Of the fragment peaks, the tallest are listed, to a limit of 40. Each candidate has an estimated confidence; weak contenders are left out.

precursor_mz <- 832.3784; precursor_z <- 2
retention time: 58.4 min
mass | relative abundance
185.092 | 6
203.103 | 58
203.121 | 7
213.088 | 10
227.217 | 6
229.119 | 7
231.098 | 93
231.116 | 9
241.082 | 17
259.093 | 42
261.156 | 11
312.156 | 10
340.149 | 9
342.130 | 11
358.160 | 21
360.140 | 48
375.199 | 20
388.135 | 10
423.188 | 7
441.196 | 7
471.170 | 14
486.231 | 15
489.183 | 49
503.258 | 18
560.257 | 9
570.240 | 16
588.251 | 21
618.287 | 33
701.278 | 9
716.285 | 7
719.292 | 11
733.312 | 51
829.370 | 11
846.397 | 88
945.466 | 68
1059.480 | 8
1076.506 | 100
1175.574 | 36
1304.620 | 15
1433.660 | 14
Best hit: TEEEVMVLDDQNNK, probability 0.99
Monoisotopic mass: 1662.7407 Da | Precursor mass error: +0.9 ppm | Share of listed intensity explained: 96% | Bond coverage: 11 of 13 | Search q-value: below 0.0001 | Protein: Myosin-9 isoform X1 (myh9b, A0AC58J082) | Location: 979-992 | Species: Danio rerio
Peaks accounted for: 261.156: y2, 375.199: y3, 503.258: y4, 618.287: y5, 733.312: y6, 846.397: y7, 945.466: y8, 1076.506: y9, 1175.574: y10, 1304.620: y11, 1433.660: y12, 231.098: b2, 360.140: b3, 489.183: b4, 588.251: b5, 719.292: b6, 486.231: y4-NH3, 716.285: y6-NH3, 829.370: y7-NH3, 1059.480: y9-NH3, 213.088: b2-H2O, 342.130: b3-H2O, 471.170: b4-H2O, 570.240: b5-H2O, 701.278: b6-H2O, 203.103: a2, 560.257: a5, 203.121: int. VM-CO, 229.119: int. EV, 231.116: int. VM, 241.082: int. EE-H2O, 259.093: int. EE, 340.149: int. EEV-H2O, 358.160: int. EEV, 388.135: int. EEE

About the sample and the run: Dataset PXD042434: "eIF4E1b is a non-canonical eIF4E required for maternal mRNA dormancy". The sample was prepared from Danio rerio. Peptides were produced with trypsin as the protease. Fragmentation technique: HCD.